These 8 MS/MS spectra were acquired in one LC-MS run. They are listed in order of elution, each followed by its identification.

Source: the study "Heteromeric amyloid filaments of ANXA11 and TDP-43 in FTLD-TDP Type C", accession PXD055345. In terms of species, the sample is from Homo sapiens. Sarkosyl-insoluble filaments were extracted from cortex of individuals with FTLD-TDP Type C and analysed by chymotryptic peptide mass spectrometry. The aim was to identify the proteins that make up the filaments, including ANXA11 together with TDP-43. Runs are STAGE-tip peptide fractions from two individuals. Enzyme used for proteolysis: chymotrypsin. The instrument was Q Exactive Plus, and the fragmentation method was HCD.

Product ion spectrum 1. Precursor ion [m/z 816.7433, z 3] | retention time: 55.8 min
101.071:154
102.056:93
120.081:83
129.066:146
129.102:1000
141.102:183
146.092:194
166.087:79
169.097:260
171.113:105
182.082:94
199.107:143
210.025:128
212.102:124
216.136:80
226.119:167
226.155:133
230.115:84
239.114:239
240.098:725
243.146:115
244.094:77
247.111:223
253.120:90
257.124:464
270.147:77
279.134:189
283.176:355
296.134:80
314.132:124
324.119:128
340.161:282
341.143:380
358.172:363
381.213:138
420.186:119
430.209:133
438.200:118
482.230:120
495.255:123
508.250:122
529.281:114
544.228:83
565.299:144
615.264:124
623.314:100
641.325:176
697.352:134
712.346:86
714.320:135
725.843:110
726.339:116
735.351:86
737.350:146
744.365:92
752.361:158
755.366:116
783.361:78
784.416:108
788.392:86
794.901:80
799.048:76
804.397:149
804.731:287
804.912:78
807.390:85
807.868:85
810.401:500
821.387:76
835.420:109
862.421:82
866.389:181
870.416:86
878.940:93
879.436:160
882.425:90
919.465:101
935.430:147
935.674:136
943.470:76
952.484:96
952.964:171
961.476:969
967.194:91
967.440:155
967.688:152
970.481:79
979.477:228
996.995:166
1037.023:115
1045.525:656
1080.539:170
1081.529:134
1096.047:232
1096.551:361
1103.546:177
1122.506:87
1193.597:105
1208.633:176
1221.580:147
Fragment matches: 101.071: a1; 102.056: imm E; 120.081: imm F; 141.102: internal PA-CO; 166.087: y1; 169.097: internal PA; 171.113: internal AV; 199.107: internal TP; 212.102: internal QT-H2O; 216.136: internal KS; 230.115: internal QT; 239.114: b2-H2O; 240.098: b2-NH3; 243.146: internal NK; 253.120: y2; 257.124: b2; 270.147: internal TPA; 314.132: internal PTD; 340.161: b3-H2O; 341.143: b3-NH3; 358.172: b3; 381.213: y3; 438.200: b4-NH3; 495.255: y4; 508.250: b5-H2O; 544.228: internal PTDTE; 615.264: internal PTDTEA; 623.314: b6; 697.352: y19+++; 752.361: y6; 804.912: y14++; 810.401: precursor-H2O+++; 821.387: b8-H2O; 862.421: y15++; 952.484: y17-H2O++; 952.964: y17-NH3++; 961.476: y17++; 979.477: y8; 996.995: y18++; 1037.023: y19-NH3++; 1045.525: y19++; 1080.539: y9; 1096.047: y20++; 1096.551: y20++ isotope; 1122.506: b11-H2O; 1208.633: y10; 1221.580: b12-H2O
Best hit: QQTPAPTDTEAVKTQVEQNKSF as its M+1 isotope, probability 0.99
Intensity explained: 56% | Residues the ladder does not order: T9-V12, Q15-V16, E17-Q18

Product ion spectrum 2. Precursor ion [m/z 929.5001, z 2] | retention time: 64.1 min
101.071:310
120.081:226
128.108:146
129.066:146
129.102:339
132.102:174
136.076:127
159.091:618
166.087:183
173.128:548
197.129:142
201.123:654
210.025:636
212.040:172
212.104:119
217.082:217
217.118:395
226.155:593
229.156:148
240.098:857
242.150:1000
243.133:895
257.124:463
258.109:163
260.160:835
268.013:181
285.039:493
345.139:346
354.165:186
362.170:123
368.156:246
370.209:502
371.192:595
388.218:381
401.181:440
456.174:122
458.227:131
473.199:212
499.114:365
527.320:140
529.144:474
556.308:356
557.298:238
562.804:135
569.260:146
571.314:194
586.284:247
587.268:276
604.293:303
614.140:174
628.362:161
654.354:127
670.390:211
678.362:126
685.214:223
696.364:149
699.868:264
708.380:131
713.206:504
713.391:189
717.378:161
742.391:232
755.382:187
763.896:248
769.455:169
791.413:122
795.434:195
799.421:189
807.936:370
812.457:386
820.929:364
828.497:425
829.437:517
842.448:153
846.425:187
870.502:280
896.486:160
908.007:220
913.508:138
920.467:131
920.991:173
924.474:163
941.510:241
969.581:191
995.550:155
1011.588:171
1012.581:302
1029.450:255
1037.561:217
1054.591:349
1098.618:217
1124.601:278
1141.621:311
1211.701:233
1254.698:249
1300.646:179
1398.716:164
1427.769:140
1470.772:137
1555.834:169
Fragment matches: 101.071: imm Q; 132.102: y1; 173.128: a2; 201.123: b2; 242.150: y2-H2O; 243.133: y2-NH3; 260.160: y2; 345.139: internal SEQ; 370.209: y3-H2O; 371.192: y3-NH3; 388.218: y3; 458.227: internal LSEQ; 473.199: internal SEQQ; 527.320: b5; 556.308: internal PKTTGA; 562.804: b11-NH3++; 571.314: b11++; 586.284: y5-H2O; 587.268: y5-NH3; 604.293: y5; 628.362: b6; 717.378: y6; 791.413: b15-NH3++; 820.929: y15-NH3++; 829.437: y15++; 846.425: y7; 896.486: b9-NH3; 913.508: b9; 920.991: precursor-NH3++; 995.550: b10-NH3; 1012.581: b10; 1124.601: b11-NH3; 1141.621: b11; 1254.698: b12; 1470.772: b14
Best hit: VTPKTTGAR[Deamidated]VELSEQQL, probability 0.90
Intensity explained: 41% | Residues the ladder does not order: V1-T2, P3-T5, G7-R9, S13-E14

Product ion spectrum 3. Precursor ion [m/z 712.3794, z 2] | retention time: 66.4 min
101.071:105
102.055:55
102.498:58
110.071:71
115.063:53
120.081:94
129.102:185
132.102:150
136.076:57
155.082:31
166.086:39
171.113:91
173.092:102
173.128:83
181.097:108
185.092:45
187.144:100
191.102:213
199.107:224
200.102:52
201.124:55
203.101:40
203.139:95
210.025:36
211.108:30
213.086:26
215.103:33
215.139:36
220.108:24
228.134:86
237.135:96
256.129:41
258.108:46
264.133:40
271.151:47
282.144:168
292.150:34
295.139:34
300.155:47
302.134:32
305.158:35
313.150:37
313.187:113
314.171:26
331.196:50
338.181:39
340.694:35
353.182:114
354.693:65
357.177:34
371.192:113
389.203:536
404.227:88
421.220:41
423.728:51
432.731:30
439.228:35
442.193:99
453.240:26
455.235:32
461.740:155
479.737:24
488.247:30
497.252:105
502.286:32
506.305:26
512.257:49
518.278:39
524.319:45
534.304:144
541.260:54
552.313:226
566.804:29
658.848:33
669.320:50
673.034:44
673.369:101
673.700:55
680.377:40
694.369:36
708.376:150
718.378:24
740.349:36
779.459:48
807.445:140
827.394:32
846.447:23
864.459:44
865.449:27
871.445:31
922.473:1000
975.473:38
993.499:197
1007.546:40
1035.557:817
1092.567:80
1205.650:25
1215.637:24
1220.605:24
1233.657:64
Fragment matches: 101.071: imm Q; 102.055: imm E; 110.071: imm H; 132.102: y1; 203.139: y2; 237.135: b2; 313.187: y3-H2O; 314.171: y3-NH3; 331.196: y3; 338.181: b3; 421.220: b4-H2O; 423.728: b8-H2O++; 432.731: b8++; 439.228: b4; 488.247: b9-H2O++; 497.252: b9++; 524.319: a5; 534.304: b5-H2O; 552.313: b5; 846.447: b8-H2O; 864.459: b8; 871.445: y8; 993.499: b9; 1092.567: b10
Best hit: VHTTLPSQEVQAL as its M+1 isotope, probability 0.90
Intensity explained: 22% | Residues the ladder does not order: V1-H2, P6-Q8
Likely also present: RNPSGPVVDLPTTA [z=2] - 191.102: y2; 271.151: b2; 292.150: y3; 389.203: y4; 455.235: b4; 502.286: y5; 512.257: b5; 708.376: b7; 807.445: b8; 922.473: b9; 1035.557: b10; 1233.657: b12

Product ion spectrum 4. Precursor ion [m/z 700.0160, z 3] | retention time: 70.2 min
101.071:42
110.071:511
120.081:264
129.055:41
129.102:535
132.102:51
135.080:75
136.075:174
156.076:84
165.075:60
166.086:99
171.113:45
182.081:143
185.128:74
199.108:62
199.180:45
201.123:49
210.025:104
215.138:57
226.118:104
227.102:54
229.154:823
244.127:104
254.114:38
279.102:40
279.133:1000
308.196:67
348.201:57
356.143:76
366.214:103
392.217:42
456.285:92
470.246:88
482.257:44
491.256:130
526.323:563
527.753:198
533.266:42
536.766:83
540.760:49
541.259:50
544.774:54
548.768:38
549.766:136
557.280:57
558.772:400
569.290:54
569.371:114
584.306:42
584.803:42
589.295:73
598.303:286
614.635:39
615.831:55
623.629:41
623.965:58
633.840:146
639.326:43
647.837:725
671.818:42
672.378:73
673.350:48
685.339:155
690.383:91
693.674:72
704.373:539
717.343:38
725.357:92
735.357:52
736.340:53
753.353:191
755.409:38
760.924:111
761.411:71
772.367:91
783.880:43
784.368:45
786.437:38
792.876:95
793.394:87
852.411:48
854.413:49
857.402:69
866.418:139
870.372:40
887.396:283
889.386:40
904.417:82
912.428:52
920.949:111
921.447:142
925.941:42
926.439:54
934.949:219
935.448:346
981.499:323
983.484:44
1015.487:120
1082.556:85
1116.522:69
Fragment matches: 101.071: imm Q; 110.071: imm H; 120.081: imm F; 132.102: y1; 229.154: y2; 348.201: y3-H2O; 356.143: internal PEE; 366.214: y3; 470.246: b5; 482.257: y8-H2O++; 491.256: y8++; 549.766: b11-H2O++; 557.280: b6; 558.772: b11++; 598.303: b12-H2O++; 671.818: b13++; 685.339: b7; 693.674: precursor-H2O+++; 736.340: b14++; 753.353: internal PEELFH; 755.409: y6; 772.367: b8; 783.880: b15-H2O++; 784.368: b15-NH3++; 792.876: b15++; 857.402: b16-H2O++; 866.418: b16++; 870.372: b9-NH3; 887.396: b9; 925.941: b17-H2O++; 926.439: b17-NH3++; 934.949: b17++; 935.448: b17++ isotope; 981.499: y8; 983.484: b18++; 1015.487: b10; 1082.556: y9; 1116.522: b11
Best hit: RQGGASQSDKTPEELFHPL as its M+1 isotope, probability 0.99
Intensity explained: 43% | Residues the ladder does not order: R1-A5, P12-E13

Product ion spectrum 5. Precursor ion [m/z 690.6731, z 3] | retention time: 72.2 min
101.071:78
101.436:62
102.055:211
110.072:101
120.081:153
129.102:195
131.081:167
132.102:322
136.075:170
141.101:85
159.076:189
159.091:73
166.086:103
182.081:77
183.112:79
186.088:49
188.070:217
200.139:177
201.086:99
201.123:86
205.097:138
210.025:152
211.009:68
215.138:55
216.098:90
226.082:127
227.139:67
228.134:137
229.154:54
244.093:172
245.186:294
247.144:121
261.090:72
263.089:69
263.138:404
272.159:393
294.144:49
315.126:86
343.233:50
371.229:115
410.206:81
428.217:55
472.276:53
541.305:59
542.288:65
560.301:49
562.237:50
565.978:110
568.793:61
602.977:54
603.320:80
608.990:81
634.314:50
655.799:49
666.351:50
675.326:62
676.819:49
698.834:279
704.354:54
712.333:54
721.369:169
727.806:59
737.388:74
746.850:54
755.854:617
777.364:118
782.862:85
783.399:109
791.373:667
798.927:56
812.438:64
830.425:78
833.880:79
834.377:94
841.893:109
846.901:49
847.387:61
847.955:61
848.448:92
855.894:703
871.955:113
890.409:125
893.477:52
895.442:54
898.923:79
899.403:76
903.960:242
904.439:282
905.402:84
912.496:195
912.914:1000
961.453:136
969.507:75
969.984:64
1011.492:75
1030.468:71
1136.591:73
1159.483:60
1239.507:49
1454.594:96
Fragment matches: 102.055: imm E; 110.072: imm H; 131.081: a2; 132.102: y1; 159.076: b2; 183.112: internal VT-H2O; 186.088: internal NA; 200.139: internal NI-CO; 201.086: internal AE; 201.123: internal VT; 216.098: internal EN-CO; 226.082: internal EN-H2O; 228.134: internal NI; 244.093: internal EN; 245.186: y2; 261.090: internal ME; 272.159: b3; 315.126: internal ENA; 343.233: a4; 371.229: b4; 472.276: b5; 568.793: b12++; 634.314: b13++; 666.351: b7; 698.834: b14++; 737.388: b8; 746.850: b15-H2O++; 755.854: b15++; 782.862: b16-NH3++; 791.373: b16++; 847.387: b17-NH3++; 855.894: b17++; 912.914: b18++; 1159.483: y11-NH3
Best hit: SALVTGHARAGDMENAENIL as its M+1 isotope, probability 0.99
Intensity explained: 52% | Residues the ladder does not order: S1-A2, G6-H7, R9-D12

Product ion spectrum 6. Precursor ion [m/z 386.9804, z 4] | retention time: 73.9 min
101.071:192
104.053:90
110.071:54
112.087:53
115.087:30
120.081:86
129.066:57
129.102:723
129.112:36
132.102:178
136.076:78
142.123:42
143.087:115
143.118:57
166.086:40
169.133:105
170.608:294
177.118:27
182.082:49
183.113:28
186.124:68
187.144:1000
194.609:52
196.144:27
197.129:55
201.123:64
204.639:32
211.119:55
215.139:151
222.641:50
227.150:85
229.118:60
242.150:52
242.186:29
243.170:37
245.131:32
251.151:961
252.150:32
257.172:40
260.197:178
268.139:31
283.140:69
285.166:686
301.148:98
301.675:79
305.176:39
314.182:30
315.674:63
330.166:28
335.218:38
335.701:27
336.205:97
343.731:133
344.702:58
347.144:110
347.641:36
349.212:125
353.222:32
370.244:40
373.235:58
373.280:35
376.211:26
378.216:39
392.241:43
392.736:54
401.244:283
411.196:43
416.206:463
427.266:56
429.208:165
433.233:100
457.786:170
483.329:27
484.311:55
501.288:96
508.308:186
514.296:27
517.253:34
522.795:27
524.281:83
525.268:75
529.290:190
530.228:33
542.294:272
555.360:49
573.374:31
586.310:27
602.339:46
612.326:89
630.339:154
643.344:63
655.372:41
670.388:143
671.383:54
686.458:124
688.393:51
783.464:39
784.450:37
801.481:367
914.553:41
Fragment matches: 101.071: a2; 104.053: imm M; 112.087: imm R-NH3; 129.066: b2; 129.112: imm R; 132.102: y1; 143.087: b3++; 186.124: internal GK; 187.144: y3++; 197.129: internal IT-H2O; 201.123: internal ID-CO; 215.139: internal IT; 229.118: internal ID; 242.150: internal QI; 242.186: y2-H2O; 243.170: y2-NH3; 245.131: internal MI; 257.172: a3; 260.197: y2; 268.139: b3-NH3; 285.166: b3; 301.148: internal DGK; 314.182: internal GKQ; 315.674: b6++; 330.166: internal TID; 335.218: y6-NH3++; 343.731: y6++; 370.244: internal KQI; 373.280: y3; 392.241: y7-H2O++; 401.244: y7++; 416.206: b4; 427.266: internal GKQI; 429.208: internal DGKQ; 457.786: y8++; 483.329: y4-H2O; 484.311: y4-NH3; 508.308: y9++; 529.290: b5; 586.310: b11++; 602.339: a6; 612.326: b6-H2O; 630.339: b6; 686.458: y6; 783.464: y7-H2O; 784.450: y7-NH3; 801.481: y7
Best hit: GARMITIDGKQIKL as its M+1 isotope, probability 0.99
Intensity explained: 55% | Residues the ladder does not order: G1-A2, G9-Q11

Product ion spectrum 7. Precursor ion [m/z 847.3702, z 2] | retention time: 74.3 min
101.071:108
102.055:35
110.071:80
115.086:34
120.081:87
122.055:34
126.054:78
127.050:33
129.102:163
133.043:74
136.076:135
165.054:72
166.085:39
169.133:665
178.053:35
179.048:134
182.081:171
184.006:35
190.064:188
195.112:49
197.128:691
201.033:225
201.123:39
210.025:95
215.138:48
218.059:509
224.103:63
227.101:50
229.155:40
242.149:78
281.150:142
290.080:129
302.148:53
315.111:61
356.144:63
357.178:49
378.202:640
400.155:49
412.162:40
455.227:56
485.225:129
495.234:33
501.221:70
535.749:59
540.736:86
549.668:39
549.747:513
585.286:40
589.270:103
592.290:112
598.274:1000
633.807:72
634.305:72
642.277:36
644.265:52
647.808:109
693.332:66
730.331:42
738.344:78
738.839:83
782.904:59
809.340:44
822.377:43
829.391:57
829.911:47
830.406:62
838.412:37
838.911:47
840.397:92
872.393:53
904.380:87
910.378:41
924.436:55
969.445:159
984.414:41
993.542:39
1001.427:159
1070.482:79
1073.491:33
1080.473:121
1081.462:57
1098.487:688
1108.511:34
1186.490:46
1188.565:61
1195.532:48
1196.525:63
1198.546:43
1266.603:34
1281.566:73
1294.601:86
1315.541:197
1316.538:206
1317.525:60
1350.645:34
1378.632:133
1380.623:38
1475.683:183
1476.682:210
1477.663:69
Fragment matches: 102.055: imm E; 110.071: imm H; 120.081: imm F; 133.043: imm C(cam); 136.076: imm Y; 182.081: y1; 190.064: a2; 218.059: b2; 281.150: y2; 315.111: b3; 356.144: internal EEP; 378.202: y3; 412.162: b4; 455.227: internal PPPY; 495.234: internal PPYH; 592.290: internal PPPYH; 693.332: internal PPPYHT; 738.344: y12++; 738.839: y12++ isotope; 809.340: b7; 910.378: b8; 1186.490: b10; 1281.566: y10; 1315.541: b11; 1316.538: b11 isotope; 1378.632: y11; 1475.683: y12; 1476.682: y12 isotope
Best hit: GC[Carbamidomethyl]PPPYHTFEEPVY as its M+1 isotope, probability 0.99
Intensity explained: 32% | Residues the ladder does not order: G1-C2, P5-H7, F9-E10

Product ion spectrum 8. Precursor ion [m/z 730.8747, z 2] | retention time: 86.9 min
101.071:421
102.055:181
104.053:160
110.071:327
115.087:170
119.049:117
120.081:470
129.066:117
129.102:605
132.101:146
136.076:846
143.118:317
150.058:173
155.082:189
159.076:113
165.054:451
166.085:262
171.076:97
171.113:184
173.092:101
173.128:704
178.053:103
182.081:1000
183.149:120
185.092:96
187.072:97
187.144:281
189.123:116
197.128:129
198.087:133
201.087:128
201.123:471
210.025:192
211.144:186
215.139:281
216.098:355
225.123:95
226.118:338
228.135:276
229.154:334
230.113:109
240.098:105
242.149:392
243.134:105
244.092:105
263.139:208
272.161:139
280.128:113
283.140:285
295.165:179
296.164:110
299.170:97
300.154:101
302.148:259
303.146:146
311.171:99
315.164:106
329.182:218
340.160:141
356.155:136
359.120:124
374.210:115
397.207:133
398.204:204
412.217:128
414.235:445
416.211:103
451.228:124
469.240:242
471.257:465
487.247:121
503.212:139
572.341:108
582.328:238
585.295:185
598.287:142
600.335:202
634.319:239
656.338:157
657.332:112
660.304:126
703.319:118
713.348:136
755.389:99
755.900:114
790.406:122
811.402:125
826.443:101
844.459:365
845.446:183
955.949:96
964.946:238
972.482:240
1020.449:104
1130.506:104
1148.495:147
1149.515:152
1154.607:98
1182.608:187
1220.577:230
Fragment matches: 101.071: imm Q; 102.055: imm E; 132.101: y1; 136.076: imm Y; 171.113: y2-H2O; 189.123: y2; 228.135: b2; 283.140: internal GPQ; 299.170: y3-H2O; 300.154: y3-NH3; 311.171: b3-H2O; 329.182: b3; 340.160: internal GPQG; 374.210: internal PLY; 397.207: y4-NH3; 398.204: b4-H2O; 414.235: y4; 416.211: b4; 469.240: b5-H2O; 471.257: y5; 487.247: b5; 598.287: b6-H2O; 634.319: y6; 656.338: internal PLYGPQ; 713.348: b7; 844.459: y8
Best hit: INTSAEPLYGPQGL as its M+1 isotope, probability 0.99
Intensity explained: 29% | Residues the ladder does not order: I1-N2, P11-Q12